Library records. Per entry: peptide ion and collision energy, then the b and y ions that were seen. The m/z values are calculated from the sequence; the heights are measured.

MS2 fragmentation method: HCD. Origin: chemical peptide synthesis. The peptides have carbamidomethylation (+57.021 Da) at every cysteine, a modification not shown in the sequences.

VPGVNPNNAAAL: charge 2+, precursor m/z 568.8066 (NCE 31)
132.102 / 776 "y1"
203.139 / 866 "y2"
467.261 / 357 "b5"
678.357 / 365 "b7"
792.400 / 999 "b8"
863.437 / 786 "b9"
934.474 / 709 "b10"
1005.511 / 280 "b11"

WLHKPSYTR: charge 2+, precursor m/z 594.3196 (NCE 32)
175.119 / 170 "y1"
376.208 / 35 "y6^2"
437.230 / 208 "b3"
444.738 / 422 "y7^2"
501.280 / 52 "y8^2"
565.325 / 59 "b4"
623.315 / 999 "y5"
751.410 / 359 "y6"
888.469 / 198 "y7"

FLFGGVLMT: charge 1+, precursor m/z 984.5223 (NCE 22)
251.106 / 56 "y2"
522.271 / 105 "b5"
621.340 / 753 "b6"
724.370 / 165 "y7"
734.424 / 999 "b7"
837.454 / 187 "y8"
865.464 / 979 "b8"

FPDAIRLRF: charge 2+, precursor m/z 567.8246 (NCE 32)
166.086 / 16 "y1"
245.128 / 22 "b2"
360.155 / 15 "b3"
388.250 / 312 "y6^2"
431.193 / 12 "b4"
435.271 / 19 "y3"
445.764 / 67 "y7^2"
485.285 / 78 "b8^2"
494.290 / 999 "y8^2"
591.373 / 5 "y4"
700.378 / 11 "b6"
704.457 / 5 "y5"
775.494 / 9 "y6"
813.462 / 9 "b7"
890.521 / 18 "y7"
987.573 / 10 "y8"

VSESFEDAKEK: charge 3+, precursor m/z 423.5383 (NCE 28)
147.113 / 115 "y1"
187.108 / 214 "b2"
238.147 / 94 "y4^2"
276.155 / 73 "y2"
295.661 / 25 "y5^2"
404.250 / 56 "y3"
433.716 / 133 "y7^2"
475.287 / 132 "y4"
477.232 / 507 "y8^2"
541.754 / 204 "y9^2"
585.270 / 999 "y10^2"
590.314 / 226 "y5"
719.357 / 332 "y6"
866.425 / 204 "y7"
953.457 / 478 "y8"

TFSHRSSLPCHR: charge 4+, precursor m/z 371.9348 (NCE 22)
156.593 / 10 "y2^2"
175.119 / 48 "y1"
249.123 / 68 "b2"
285.134 / 250 "y4^2"
312.178 / 103 "y2"
315.161 / 9 "b5^2"
338.175 / 16 "y8^3"
338.510 / 13 "b9^3"
341.676 / 10 "y5^2"
358.677 / 14 "b6^2"
383.861 / 112 "y9^3"
402.193 / 23 "b7^2"
412.872 / 999 "y10^3"
428.708 / 13 "y7^2"
437.540 / 4 "b11^3"
458.735 / 68 "b8^2"
461.895 / 384 "y11^3"
472.209 / 93 "y3"
473.214 / 19 "b4"
506.759 / 46 "y8^2"
507.262 / 28 "b9^2"
569.261 / 339 "y4"
575.288 / 48 "y9^2"
587.277 / 9 "b10^2"
618.804 / 41 "y10^2"
682.345 / 4 "y5"
916.464 / 9 "b8"

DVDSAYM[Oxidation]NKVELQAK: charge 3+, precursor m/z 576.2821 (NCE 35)
147.113 / 593 "y1"
215.103 / 999 "b2"
218.150 / 810 "y2"
330.130 / 223 "b3"
346.208 / 270 "y3"
459.293 / 513 "y4"
465.274 / 47 "y8^2"
538.792 / 256 "y9^2"
588.335 / 884 "y5"
620.324 / 512 "y10^2"
655.842 / 236 "y11^2"
687.404 / 605 "y6"
699.358 / 447 "y12^2"
756.872 / 810 "y13^2"
815.499 / 321 "y7"
929.541 / 445 "y8"
1076.577 / 201 "y9"
1239.640 / 53 "y10"

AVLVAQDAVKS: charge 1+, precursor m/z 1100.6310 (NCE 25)
171.113 / 40 "b2"
234.145 / 55 "y2"
284.197 / 296 "b3"
333.213 / 29 "y3"
383.265 / 321 "b4"
404.250 / 91 "y4"
454.302 / 293 "b5"
519.277 / 193 "y5"
582.361 / 151 "b6"
647.336 / 191 "y6"
697.388 / 460 "b7"
718.373 / 362 "y7"
768.425 / 999 "b8"
817.441 / 150 "y8"
867.493 / 666 "b9"
930.525 / 152 "y9"
995.588 / 85 "b10"

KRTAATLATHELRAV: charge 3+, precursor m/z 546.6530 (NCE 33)
118.086 / 373 "y1"
189.123 / 63 "y2"
285.203 / 44 "b2"
315.190 / 107 "b6^2"
345.224 / 47 "y3"
362.709 / 999 "y6^2"
371.732 / 204 "b7^2"
407.251 / 157 "b8^2"
413.233 / 462 "y7^2"
448.751 / 198 "y8^2"
457.775 / 82 "b9^2"
458.309 / 429 "y4"
505.293 / 50 "y9^2"
526.304 / 198 "b10^2"
528.325 / 93 "b5"
587.351 / 920 "y5"
590.825 / 197 "b11^2"
591.336 / 154 "y11^2"
629.373 / 212 "b6"
647.367 / 60 "b12^2"
724.410 / 685 "y6"
725.418 / 232 "b13^2"
742.457 / 234 "b7"
813.494 / 268 "b8"
825.458 / 435 "y7"
896.495 / 413 "y8"
914.542 / 176 "b9"

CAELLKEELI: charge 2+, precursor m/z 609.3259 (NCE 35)
132.102 / 347 "y1"
232.075 / 701 "b2"
245.186 / 146 "y2"
361.118 / 999 "b3"
474.202 / 467 "b4"
587.286 / 136 "b5"
631.366 / 236 "y5"
715.381 / 104 "b6"
744.450 / 147 "y6"
844.423 / 121 "b7"
973.466 / 259 "b8"
986.577 / 61 "y8"

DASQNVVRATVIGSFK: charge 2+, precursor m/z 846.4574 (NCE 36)
147.113 / 999 "y1"
187.071 / 425 "b2"
294.181 / 923 "y2"
381.213 / 389 "y3"
438.235 / 958 "y4"
521.767 / 88 "b10^2"
551.319 / 396 "y5"
615.273 / 128 "b6"
650.387 / 107 "y6"
788.944 / 146 "y15^2"
1042.528 / 354 "b10"
1077.641 / 321 "y10"
1141.596 / 581 "b11"
1254.680 / 617 "b12"
1290.753 / 117 "y12"
1311.702 / 183 "b13"
1398.734 / 264 "b14"

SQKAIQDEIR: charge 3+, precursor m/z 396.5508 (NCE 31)
175.119 / 412 "y1"
216.098 / 271 "b2"
288.203 / 787 "y2"
344.193 / 92 "b3"
415.230 / 524 "b4"
417.246 / 445 "y3"
486.777 / 155 "y8^2"
528.314 / 137 "b5"
532.273 / 999 "y4"
660.331 / 467 "y5"
773.415 / 199 "y6"
844.452 / 307 "y7"

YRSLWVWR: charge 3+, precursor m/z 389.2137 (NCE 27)
160.589 / 2 "b2^2"
175.119 / 212 "y1"
181.103 / 5 "y2^2"
204.106 / 10 "b3^2"
230.637 / 56 "y3^2"
320.172 / 77 "b2"
323.677 / 17 "y4^2"
353.687 / 103 "b5^2"
361.198 / 999 "y2"
380.219 / 19 "y5^2"
403.221 / 12 "b6^2"
407.204 / 250 "b3"
460.267 / 997 "y3"
496.261 / 2 "b7^2"
501.785 / 27 "y7^2"
520.288 / 685 "b4"
646.346 / 200 "y4"
706.367 / 379 "b5"
805.436 / 14 "b6"

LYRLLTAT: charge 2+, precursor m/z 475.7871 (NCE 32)
120.066 / 999 "y1"
191.103 / 287 "y2"
273.674 / 16 "b4^2"
277.155 / 30 "b2"
292.150 / 30 "y3"
330.216 / 15 "b5^2"
380.739 / 45 "b6^2"
433.256 / 239 "b3"
546.340 / 230 "b4"
659.424 / 568 "b5"
674.420 / 194 "y6"
760.472 / 660 "b6"
831.509 / 552 "b7"
837.483 / 162 "y7"